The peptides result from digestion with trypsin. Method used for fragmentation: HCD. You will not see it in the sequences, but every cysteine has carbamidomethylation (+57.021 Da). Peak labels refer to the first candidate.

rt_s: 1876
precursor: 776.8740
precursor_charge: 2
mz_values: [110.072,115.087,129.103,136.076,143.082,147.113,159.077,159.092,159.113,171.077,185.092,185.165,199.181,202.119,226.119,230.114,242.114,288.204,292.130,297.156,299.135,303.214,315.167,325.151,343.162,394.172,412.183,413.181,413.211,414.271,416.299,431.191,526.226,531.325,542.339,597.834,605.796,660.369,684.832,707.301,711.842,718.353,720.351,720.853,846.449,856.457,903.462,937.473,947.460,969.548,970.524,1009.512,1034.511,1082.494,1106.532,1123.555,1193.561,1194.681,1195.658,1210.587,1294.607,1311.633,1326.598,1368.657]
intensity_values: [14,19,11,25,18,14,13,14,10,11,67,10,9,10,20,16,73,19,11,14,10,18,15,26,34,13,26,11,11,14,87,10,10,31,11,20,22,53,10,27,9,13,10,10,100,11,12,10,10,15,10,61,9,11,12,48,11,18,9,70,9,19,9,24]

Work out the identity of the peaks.
y1	147.113
y2	303.214
y3	416.299
y4	531.325
y5	660.369
y6	846.449
y7	1009.512
y8	1123.555
y9	1210.587
y9++	605.796
y10	1311.633
y11	1368.657
y11++	684.832
y12++	720.351
b2	185.092
b3	242.114
b4	343.162
b7	707.301
y1-H2O	129.103
y8-NH3	1106.532
y9-NH3	1193.561
y10-NH3	1294.607
y12-NH3++	711.842
b4-H2O	325.151
b5-H2O	412.183
b6-H2O	526.226
a4	315.167
internal-GT	159.077
internal-AGT	230.114
imm. Y	136.076
imm. W	159.092
y12++ isotope	720.853

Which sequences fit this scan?
1. [Acetyl]-AAGTSNYWEDLRK (firm)

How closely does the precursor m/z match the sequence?
Calculation gives m/z 776.8732, hence an error of +1.1 ppm.